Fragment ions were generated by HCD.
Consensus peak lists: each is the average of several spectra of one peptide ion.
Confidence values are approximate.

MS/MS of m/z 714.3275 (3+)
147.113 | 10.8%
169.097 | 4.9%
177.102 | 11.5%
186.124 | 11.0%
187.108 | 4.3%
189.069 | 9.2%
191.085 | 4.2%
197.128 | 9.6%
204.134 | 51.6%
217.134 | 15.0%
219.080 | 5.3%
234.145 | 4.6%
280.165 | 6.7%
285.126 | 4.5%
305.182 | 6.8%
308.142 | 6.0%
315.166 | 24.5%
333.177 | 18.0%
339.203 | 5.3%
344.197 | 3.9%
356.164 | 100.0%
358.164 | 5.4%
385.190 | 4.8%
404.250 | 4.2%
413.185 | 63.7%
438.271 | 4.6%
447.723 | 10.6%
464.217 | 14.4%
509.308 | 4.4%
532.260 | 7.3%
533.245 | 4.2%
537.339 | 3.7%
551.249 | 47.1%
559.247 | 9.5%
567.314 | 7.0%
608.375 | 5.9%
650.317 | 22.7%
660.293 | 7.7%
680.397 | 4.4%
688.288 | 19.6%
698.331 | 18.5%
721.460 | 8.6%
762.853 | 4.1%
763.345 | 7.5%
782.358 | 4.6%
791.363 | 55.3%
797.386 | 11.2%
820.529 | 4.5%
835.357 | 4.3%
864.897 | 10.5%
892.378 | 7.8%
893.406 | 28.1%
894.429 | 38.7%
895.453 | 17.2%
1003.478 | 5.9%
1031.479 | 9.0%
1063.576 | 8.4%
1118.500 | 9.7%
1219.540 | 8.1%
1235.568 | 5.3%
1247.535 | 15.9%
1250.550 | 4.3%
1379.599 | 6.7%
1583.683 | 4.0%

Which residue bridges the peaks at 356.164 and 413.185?
For a gap of 57.021, the match is glycine (G), with residue mass 57.021.

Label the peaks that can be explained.
147.113 [y1]; 204.134 [y2]; 333.177 [y3]; 464.217 [y4]; 551.249 [y5]; 650.317 [y6]; 797.386 [y7]; 447.723 [y8^2+]; 698.331 [y12^2+]; 762.853 [y13^2+]; 791.363 [y14^2+]; 864.897 [y15^2+]; 893.406 [y16^2+]; 356.164 [b3]; 413.185 [b4]; 1118.500 [b10]; 1247.535 [b11]; 186.124 [y2-18]; 187.108 [y2-17]; 315.166 [y3-18]; 782.358 [y14-18^2+]; 197.128 [a2]; 385.190 [a4]; 1219.540 [a11]; 189.069 [MG internal]; 191.085 [SM-28 internal]; 219.080 [SM internal]; 344.197 [PFV internal]; 763.345 [y13^2+ isotope]

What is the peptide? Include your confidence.
Q[-17.0265]LMGFGETRDEPFVSMEGK 99%

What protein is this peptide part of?
Glutamate synthase [NADPH] small chain (gltD, P09832), residues 270 to 288.

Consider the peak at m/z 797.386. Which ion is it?
The peak at m/z 797.386 belongs to y7, i.e. the last 7 residues (FVSMEGK), charge 1+.

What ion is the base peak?
m/z 356.164 is due to b3, that is, the first 3 residues (QLM), charge 1+.

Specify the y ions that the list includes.
y1, y2, y3, y4, y5, y6, y7, y8, y12, y13, y14, y15 and y16.